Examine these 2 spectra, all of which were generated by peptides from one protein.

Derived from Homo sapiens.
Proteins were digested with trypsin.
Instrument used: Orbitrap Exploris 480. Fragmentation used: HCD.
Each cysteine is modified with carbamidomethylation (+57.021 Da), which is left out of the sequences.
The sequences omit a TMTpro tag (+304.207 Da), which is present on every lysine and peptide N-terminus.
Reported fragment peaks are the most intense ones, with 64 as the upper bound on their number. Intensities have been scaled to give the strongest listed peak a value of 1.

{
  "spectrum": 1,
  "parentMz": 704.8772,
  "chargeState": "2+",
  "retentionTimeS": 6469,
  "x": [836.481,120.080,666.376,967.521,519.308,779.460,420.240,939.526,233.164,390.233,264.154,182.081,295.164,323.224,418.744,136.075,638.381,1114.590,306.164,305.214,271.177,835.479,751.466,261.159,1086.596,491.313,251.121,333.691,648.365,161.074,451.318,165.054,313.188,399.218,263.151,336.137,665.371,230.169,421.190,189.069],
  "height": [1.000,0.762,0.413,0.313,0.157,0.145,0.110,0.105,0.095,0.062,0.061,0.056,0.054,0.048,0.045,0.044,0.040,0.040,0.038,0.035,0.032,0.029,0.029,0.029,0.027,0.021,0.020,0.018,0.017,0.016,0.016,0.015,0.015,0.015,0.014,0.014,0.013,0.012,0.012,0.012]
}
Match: DVFLGMFLY, 0.99
Assigned peaks:
120.080 → Imm-F
136.075 → Imm-Y
161.074 → int. GM-CO
182.081 → y1
189.069 → int. GM
233.164 → int. FL-CO
261.159 → int. FL
295.164 → y2
305.214 → intact tag
336.137 → int. GMF
420.240 → b1
491.313 → a2
519.308 → b2
638.381 → a3
648.365 → b3-H2O
666.376 → b3
751.466 → a4
779.460 → b4
836.481 → b5
939.526 → a6
967.521 → b6
1086.596 → a7
1114.590 → b7

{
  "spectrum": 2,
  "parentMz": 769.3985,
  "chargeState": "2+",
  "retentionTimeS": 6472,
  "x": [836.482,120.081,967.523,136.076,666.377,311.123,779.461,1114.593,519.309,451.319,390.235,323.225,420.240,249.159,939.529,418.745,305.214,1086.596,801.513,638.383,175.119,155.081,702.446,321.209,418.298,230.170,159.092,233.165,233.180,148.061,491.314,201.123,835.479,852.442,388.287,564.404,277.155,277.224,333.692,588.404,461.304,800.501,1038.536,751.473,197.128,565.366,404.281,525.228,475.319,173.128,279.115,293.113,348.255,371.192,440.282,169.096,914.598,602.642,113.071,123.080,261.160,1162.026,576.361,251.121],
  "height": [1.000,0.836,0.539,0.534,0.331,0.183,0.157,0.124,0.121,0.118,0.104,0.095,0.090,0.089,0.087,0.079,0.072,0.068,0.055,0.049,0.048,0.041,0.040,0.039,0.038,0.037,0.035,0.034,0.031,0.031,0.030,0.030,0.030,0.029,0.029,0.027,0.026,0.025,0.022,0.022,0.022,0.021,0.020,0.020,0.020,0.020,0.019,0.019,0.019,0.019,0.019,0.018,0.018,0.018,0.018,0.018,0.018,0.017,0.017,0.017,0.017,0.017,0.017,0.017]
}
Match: DVFLGMFLYE, 0.99
Assigned peaks:
120.081 → Imm-F
136.076 → Imm-Y
148.061 → y1
233.165 → int. FL-CO
249.159 → int. LY-CO
251.121 → int. MF-CO
261.160 → int. FL
277.155 → int. LY
279.115 → int. MF
293.113 → y2-H2O
305.214 → intact tag
311.123 → y2
420.240 → b1
491.314 → a2
519.309 → b2
638.383 → a3
666.377 → b3
779.461 → b4
836.482 → b5
939.529 → a6
967.523 → b6
1086.596 → a7
1114.593 → b7

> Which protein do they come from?
Albumin (ALB, P02768).

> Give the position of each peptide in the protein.
DVFLGMFLY (348-356), DVFLGMFLYE (348-357).

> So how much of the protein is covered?
10 of 609 amino acid residues (2%).